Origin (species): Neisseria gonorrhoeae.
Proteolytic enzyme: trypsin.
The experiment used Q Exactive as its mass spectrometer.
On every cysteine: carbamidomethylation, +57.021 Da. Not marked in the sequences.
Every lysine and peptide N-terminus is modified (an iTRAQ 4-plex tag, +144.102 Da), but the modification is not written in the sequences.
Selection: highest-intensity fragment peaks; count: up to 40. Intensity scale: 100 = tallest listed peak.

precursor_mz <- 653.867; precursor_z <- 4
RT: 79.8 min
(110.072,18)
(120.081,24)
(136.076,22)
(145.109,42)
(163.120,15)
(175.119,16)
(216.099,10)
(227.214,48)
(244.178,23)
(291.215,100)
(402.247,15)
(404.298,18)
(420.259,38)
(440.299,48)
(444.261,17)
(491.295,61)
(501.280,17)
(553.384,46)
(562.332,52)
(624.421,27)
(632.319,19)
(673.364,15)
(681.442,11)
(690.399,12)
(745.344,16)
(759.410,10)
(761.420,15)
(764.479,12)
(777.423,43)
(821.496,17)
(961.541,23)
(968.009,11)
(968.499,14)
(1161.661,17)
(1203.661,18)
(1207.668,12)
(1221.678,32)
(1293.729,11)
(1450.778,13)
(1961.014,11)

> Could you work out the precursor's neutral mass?
It is 2611.439 Da, since (m/z − 1.00728) × 4 gives that value.

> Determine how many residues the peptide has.
Peptide length = 24 residues.

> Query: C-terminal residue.
K, that is, lysine.

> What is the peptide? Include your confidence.
VPVIAGTGANNTVEAIALSQAAEK, firm

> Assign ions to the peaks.
145.11 = whole tag, 216.10 = internal NT, 244.18 = b1, 291.22 = y1, 402.25 = y2-H2O, 420.26 = y2, 440.30 = b3, 491.30 = y3, 553.38 = b4, 562.33 = y4, 624.42 = b5, 673.36 = y5-NH3, 681.44 = b6, 759.41 = y6-H2O, 764.48 = b7-H2O, 777.42 = y6, 821.50 = b8-H2O, 961.54 = y8, 1221.68 = b12-H2O, 1450.78 = b14-NH3

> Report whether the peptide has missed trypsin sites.
Zero.